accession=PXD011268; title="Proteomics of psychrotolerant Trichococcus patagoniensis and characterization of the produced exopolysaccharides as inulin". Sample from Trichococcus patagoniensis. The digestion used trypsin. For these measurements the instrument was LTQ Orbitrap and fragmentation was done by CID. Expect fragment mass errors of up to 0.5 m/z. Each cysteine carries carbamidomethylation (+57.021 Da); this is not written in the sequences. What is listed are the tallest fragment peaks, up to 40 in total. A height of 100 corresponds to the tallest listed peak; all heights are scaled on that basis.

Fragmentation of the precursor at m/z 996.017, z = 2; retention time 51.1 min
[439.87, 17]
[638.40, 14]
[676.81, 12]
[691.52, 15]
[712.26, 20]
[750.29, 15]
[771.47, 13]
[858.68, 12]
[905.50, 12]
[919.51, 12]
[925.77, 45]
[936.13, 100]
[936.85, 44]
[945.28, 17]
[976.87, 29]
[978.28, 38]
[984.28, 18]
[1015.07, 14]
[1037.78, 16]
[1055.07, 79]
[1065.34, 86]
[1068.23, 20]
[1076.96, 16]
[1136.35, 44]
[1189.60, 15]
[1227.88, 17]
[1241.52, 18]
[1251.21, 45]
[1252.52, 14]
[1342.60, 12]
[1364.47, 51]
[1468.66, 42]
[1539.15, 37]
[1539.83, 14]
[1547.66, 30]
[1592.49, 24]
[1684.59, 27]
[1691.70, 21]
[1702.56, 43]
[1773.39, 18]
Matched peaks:
750.29	y7
936.13	y9
1065.34	y10
1136.35	y11
1251.21	y12
1364.47	y13
1592.49	y15
1691.70	y16
1055.07	b9
1241.52	b11
1468.66	b13
1539.83	b14
1702.56	b15
1684.59	b15-H2O
712.26	a6
Match: LWVDLLDAEGENIAYAAK - 99%
Modifications: none
Theoretical neutral mass: 1990.0048 Da
Neutral mass: 1990.019 Da